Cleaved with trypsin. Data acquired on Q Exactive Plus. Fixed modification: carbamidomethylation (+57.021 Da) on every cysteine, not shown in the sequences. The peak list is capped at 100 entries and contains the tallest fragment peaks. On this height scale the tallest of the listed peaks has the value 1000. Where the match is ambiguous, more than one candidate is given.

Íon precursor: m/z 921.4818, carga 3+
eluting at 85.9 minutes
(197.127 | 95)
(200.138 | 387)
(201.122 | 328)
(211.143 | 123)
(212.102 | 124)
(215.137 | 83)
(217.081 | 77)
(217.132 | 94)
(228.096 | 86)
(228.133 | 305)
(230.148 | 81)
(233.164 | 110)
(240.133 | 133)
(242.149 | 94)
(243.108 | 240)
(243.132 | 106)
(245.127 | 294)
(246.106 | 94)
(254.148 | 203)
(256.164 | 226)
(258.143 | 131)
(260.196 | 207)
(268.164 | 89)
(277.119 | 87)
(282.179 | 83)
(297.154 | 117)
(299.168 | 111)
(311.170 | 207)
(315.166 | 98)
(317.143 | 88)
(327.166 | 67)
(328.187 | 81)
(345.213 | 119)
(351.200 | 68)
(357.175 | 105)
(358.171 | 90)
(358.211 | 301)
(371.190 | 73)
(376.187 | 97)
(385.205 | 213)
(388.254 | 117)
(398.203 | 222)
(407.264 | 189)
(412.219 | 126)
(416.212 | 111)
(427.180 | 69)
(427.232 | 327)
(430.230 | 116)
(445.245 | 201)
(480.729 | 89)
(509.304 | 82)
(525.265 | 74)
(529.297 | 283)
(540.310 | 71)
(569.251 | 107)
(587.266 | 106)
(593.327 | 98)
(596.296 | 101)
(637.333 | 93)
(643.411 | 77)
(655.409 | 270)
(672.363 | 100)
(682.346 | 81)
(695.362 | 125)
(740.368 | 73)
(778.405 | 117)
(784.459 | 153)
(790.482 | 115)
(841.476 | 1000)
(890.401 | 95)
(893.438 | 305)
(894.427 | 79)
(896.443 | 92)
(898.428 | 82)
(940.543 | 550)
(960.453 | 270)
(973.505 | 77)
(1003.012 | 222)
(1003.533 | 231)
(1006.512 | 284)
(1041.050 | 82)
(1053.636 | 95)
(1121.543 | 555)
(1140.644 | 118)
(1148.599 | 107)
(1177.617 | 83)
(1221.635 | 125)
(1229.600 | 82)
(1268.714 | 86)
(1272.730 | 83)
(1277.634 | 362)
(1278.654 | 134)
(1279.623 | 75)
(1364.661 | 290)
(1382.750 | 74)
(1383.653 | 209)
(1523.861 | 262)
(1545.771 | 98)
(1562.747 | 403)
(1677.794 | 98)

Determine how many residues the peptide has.
Residues: 27.

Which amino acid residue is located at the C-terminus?
K, lysine.

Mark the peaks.
228.096 = internal-SSA-18, 230.148 = a3, 240.133 = b3-18, 243.108 = internal-NAG, 246.106 = internal-SSA, 258.143 = b3, 260.196 = y2, 282.179 = internal-ALP, 297.154 = internal-SIN-18, 315.166 = internal-SIN, 327.166 = b4-18, 328.187 = internal-VDL, 358.211 = internal-LPF, 385.205 = internal-GVDL, 398.203 = b5-18, 407.264 = y3, 412.219 = internal-SINP, 416.212 = b5, 445.245 = internal-PFLS, 529.297 = b6, 593.327 = y5, 778.405 = y7, 893.438 = y8, 1006.512 = y9, 1121.543 = y10, 1277.634 = y12, 1364.661 = y13, 1562.747 = y15

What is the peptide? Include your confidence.
AVSSALPFLSINPTSGVDLDNAGEFLK
Probability: 0.99

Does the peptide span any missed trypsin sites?
None present.